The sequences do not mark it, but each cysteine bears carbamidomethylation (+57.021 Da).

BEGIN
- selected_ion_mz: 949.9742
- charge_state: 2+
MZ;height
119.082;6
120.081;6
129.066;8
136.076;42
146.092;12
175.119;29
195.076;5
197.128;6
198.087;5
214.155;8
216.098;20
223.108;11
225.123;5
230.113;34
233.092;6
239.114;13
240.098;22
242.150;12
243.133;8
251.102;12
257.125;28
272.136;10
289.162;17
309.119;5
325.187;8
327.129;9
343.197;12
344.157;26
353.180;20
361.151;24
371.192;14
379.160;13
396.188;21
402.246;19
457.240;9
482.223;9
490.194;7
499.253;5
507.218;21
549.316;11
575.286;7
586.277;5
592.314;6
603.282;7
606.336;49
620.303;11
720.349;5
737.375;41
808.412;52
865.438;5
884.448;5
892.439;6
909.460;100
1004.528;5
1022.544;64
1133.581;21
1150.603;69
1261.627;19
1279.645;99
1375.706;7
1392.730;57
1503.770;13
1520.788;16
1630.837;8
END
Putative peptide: YSQQLEQLTAMGFLNR [99%]
Mods: none
Precursor error: -0.9 ppm
Backbone bonds with an ion: 14 of 15
Order not shown by the fragments: Y1-S2
Fragment ions: y(1) at 175.119, y(2) at 289.162, y(3) at 402.246, y(4) at 549.316, y(5) at 606.336, y(6) at 737.375, y(7) at 808.412, y(8) at 909.460, y(9) at 1022.544, y(10) at 1150.603, y(11) at 1279.645, y(12) at 1392.730, y(13) at 1520.788, b(2) at 251.102, b(3) at 379.160, b(4) at 507.218, b(5) at 620.303, y(2)-NH3 at 272.136, y(6)-NH3 at 720.349, y(8)-NH3 at 892.439, y(9)-H2O at 1004.528, y(10)-NH3 at 1133.581, y(11)-H2O at 1261.627, y(12)-NH3 at 1375.706, y(13)-NH3 at 1503.770, y(14)-H2O at 1630.837, b(2)-H2O at 233.092, b(3)-H2O at 361.151, b(4)-NH3 at 490.194, b(5)-NH3 at 603.282, a(2) at 223.108, internal SQ-H2O at 198.087, internal QL-CO at 214.155, internal SQ at 216.098, internal LE-H2O at 225.123, internal QL at 242.150, internal LE at 243.133, internal QQ at 257.125, internal QLT-H2O at 325.187, internal QLT at 343.197, internal SQQ at 344.157, internal QLE-H2O at 353.180, internal QLE at 371.192, internal SQQL at 457.240, internal QQLE at 499.253, immonium F at 120.081, immonium Y at 136.076

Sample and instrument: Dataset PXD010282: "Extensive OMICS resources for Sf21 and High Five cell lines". Organisms in this study: Spodoptera frugiperda and Trichoplusia ni. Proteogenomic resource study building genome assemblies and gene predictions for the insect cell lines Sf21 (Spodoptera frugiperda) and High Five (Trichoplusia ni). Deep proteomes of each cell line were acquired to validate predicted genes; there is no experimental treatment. The sample: strain: Sf21; material: cells; extract: tryptic peptides, high pH reversed-phase prefractionated; method: MaxQuant Andromeda peak list, HCD FTMS. The proteins underwent trypsin digestion. Where isotope peaks gave a fragment's charge, it was converted to its singly charged m/z.